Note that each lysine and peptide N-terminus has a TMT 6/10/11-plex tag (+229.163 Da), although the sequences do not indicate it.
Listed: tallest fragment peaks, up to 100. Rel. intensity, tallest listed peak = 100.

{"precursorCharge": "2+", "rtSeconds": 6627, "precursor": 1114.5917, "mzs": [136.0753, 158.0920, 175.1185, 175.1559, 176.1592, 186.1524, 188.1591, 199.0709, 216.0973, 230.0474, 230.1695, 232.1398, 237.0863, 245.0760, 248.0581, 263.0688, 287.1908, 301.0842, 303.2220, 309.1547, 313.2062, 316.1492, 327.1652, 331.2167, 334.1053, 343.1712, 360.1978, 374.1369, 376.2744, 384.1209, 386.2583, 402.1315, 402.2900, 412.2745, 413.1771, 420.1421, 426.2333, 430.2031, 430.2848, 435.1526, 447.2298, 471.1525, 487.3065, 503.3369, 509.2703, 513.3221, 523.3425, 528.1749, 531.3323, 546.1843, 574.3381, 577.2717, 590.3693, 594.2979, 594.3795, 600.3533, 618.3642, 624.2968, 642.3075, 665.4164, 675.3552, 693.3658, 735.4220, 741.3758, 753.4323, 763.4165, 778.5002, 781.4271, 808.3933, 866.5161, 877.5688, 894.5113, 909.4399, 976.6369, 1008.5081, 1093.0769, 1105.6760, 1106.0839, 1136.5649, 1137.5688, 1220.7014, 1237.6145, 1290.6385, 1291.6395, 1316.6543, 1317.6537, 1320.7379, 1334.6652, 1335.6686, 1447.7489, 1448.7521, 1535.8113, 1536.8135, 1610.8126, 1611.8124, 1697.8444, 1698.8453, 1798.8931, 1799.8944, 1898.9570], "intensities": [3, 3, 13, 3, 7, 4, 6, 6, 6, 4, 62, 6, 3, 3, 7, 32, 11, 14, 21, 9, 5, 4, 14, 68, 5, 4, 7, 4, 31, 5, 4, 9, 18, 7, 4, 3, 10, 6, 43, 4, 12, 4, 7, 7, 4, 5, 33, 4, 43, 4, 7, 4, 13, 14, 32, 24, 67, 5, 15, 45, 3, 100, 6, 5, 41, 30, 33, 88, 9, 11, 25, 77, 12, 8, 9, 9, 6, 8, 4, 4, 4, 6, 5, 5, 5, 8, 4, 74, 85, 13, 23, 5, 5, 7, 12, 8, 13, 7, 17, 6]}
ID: TVTSYLPTQVTDVFSQGR
Match confidence: 0.99
Alternatives: none found
Mass error: +0.0 ppm | Bonds covered: 17 of 17 | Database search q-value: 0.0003 | Protein's organism: Drosophila melanogaster | Precursor neutral mass: 2227.169 Da
Labelled peaks:
y6: 693.3658
b5: 781.4271
y12 isotope: 1335.6686
b6: 894.5113
y12: 1334.6652
b1: 331.2167
b4: 618.3642
cleaved tag: 230.1695
b2: 430.2848
b3: 531.3323
a5: 753.4323
b5-18: 763.4165
b4-18: 600.3533
y13 isotope: 1448.7521
a1: 303.2220
a2: 402.2900
int PTQVTD: 642.3075
y5: 594.2979
int PTQ: 327.1652
y13: 1447.7489
a4: 590.3693
y15 isotope: 1698.8453
y1: 175.1185
y4: 447.2298
y8: 909.4399
y14 isotope: 1611.8124
a6: 866.5161
int PTQV: 426.2333
y9: 1008.5081
int PTQ-18: 309.1547
y7: 808.3933
y15: 1697.8444
parent-17(2+): 1106.0839
y12-18 isotope: 1317.6537
y3: 360.1978
a3: 503.3369
y16: 1798.8931
y14: 1610.8126
b2-18: 412.2745
y11: 1237.6145
int SQ: 216.0973
y2: 232.1398
y4-17: 430.2031
b12 isotope: 1536.8135
y12-18: 1316.6543
b3-18: 513.3221
b12: 1535.8113
y10 isotope: 1137.5688
y10: 1136.5649
y5-17: 577.2717
int VTD: 316.1492
y3-17: 343.1712
y1-17: 158.0920
y6-18: 675.3552
imm(Y): 136.0753

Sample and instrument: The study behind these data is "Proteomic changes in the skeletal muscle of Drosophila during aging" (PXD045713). Origin (species): Drosophila melanogaster. The protease used was trypsin. Spectra from Orbitrap Fusion, fragmentation method HCD.